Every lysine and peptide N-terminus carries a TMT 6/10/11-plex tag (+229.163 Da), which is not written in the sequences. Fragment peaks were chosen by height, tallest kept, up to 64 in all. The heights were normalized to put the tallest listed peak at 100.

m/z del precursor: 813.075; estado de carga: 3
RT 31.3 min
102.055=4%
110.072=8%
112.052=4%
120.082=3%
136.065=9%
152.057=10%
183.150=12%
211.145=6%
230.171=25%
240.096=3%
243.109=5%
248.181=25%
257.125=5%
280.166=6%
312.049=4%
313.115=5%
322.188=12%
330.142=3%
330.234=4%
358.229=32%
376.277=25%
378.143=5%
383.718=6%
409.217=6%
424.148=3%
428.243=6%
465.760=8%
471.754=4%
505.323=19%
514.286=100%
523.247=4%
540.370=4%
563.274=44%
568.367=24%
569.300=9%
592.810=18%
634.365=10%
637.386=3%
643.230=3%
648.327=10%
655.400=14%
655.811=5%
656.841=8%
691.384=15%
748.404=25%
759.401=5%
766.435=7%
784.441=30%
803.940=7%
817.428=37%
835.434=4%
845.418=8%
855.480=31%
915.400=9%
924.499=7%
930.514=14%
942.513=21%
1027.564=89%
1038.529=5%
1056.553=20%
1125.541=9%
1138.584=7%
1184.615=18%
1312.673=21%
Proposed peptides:
#1 QPLSEASNQQPLS(ph)GGEEK (firm, 99%)
Matched intensity: 78%
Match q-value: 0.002
Source protein: Anillin (ANLN, Q9NQW6)
Position in protein: 42-59
Organism: Homo sapiens
Order taken from the database: P2-L3, P11-L12
Fragment ions:
102.055: imm(E)
183.150: PL-CO internal
211.145: PL internal
230.171: tag ion
243.109: NQ internal
257.125: QQ internal
330.142: SNQ internal
330.234: a(1)
358.229: b(1)
376.277: y(1)
378.143: PLS(ph) internal
409.217: y(6)-H3PO4²⁺
465.760: y(7)-H3PO4²⁺
505.323: y(2)
514.286: y(8)-H3PO4²⁺
540.370: a(3)
563.274: y(8)²⁺
568.367: b(3)
634.365: y(3)
637.386: b(4)-H2O
655.400: b(4)
691.384: y(4)
748.404: y(5)
766.435: b(5)-H2O
784.441: b(5)
817.428: y(6)-H3PO4
855.480: b(6)
915.400: y(6)
924.499: b(7)-H2O
930.514: y(7)-H3PO4
942.513: b(7)
1027.564: y(8)-H3PO4
1056.553: b(8)
1125.541: y(8)
1184.615: b(9)
1312.673: b(10)

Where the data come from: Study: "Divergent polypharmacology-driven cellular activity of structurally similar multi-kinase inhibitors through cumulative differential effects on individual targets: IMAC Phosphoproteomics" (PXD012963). The sample originates from Homo sapiens. The protein sample was treated with trypsin for digestion. For these measurements the instrument was Q Exactive.